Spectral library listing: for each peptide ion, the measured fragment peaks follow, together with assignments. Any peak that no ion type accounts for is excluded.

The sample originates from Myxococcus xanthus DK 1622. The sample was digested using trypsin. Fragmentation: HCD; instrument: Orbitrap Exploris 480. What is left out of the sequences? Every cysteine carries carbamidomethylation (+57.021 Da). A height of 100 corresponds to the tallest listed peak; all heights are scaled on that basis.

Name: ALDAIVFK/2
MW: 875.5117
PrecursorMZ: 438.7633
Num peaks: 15
272.162 2 a3
276.172 3 y2-H2O
284.195 3 AIV internal
294.181 32 y2
300.155 38 b3
371.192 3 b4
393.251 20 y3
399.225 19 DAIV internal
403.244 2 y7 2+
413.240 1 LDAI internal
506.334 7 y4
577.371 20 y5
674.383 2 y6-H2O
692.398 100 y6
805.483 9 y7
Chance of being right: 99%

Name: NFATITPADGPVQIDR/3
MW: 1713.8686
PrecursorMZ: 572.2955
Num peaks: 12
262.119 76 b2
284.125 57 PAD internal
333.156 51 b3
364.209 51 y6 2+
403.230 43 y3
416.192 37 b4-H2O
531.291 100 y4
534.278 81 y10 2+
727.413 70 y6
784.432 100 y7
899.460 87 y8
1067.548 62 y10
Chance of being right: 99%

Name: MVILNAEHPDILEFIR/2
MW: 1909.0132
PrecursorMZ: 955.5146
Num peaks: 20
342.203 10 DIL internal
344.201 42 b3
570.315 11 y9 2+
642.362 13 b6
670.354 10 y11 2+
727.377 20 y12 2+
771.405 12 b7
783.918 37 y13 2+
790.481 14 y6
840.458 40 y14 2+
880.468 13 a8
891.431 11 b8-NH3
908.468 34 b8
947.009 30 parent-NH3 2+
1002.565 100 y8
1139.617 57 y9
1268.652 29 y10
1339.691 24 y11
1453.760 29 y12
1566.835 22 y13
Chance of being right: 99%

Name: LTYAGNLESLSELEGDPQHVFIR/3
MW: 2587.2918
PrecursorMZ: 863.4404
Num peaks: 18
288.204 16 y2
360.192 52 b3-H2O
435.272 32 y3
448.760 23 y7 2+
763.879 31 y13 2+
820.419 17 y14 2+
854.928 15 y15-H2O 2+
896.510 100 y7
928.463 69 y16 2+
985.004 25 y17 2+
1042.029 18 y18 2+
1062.031 16 y19-NH3 2+
1068.559 43 y9
1070.546 94 y19 2+
1187.584 50 y21 2+
1197.600 40 y10
1310.687 17 y11
1526.775 20 y13
Chance of being right: 99%